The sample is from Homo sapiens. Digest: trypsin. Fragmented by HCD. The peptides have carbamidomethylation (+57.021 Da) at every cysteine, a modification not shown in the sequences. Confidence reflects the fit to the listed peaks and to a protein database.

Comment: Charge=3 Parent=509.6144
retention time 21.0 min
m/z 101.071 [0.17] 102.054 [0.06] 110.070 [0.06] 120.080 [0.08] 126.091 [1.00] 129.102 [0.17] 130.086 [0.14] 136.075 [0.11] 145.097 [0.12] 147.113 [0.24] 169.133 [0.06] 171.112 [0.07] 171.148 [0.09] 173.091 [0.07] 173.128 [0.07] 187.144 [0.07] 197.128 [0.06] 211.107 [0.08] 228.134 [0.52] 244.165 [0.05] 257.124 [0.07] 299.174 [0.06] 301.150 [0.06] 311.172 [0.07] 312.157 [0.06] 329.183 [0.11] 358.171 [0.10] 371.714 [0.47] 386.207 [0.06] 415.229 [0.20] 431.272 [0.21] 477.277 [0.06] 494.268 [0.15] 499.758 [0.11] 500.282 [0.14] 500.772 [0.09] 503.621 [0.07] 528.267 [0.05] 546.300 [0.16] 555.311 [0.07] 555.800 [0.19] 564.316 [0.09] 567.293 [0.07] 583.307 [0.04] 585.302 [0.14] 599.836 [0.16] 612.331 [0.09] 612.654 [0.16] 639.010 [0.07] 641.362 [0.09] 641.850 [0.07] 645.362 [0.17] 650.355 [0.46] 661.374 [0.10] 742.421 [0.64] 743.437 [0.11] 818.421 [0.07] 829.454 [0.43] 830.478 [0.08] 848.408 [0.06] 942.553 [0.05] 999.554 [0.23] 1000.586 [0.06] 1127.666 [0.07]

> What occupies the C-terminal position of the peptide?
It is lysine (K).

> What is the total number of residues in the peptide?
14 amino acid residues.

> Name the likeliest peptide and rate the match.
[+42.0106]-GKTAQGLSPVDQRK (confidence 99%)

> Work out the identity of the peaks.
immonium Q: 101.071
y1-H2O: 129.102
y1-NH3: 130.086
internal TA-CO: 145.097
y1: 147.113
internal PV-CO: 169.133
internal GL: 171.112
internal TA: 173.091
internal PV: 197.128
b2-NH3: 211.107
b2: 228.134
internal AQG: 257.124
internal TAQ: 301.150
b3-H2O: 311.172
b3-NH3: 312.157
b3: 329.183
internal TAQG: 358.171
y6(2+): 371.714
internal QGLS: 386.207
y7(2+): 415.229
y3: 431.272
y9(2+): 500.282
y4: 546.300
y10-H2O(2+): 555.311
y10-NH3(2+): 555.800
y10(2+): 564.316
b6-H2O: 567.293
b6: 585.302
y11(2+): 599.836
y12-NH3(2+): 641.850
y5: 645.362
y12(2+): 650.355
y6: 742.421
y7: 829.454
y9: 999.554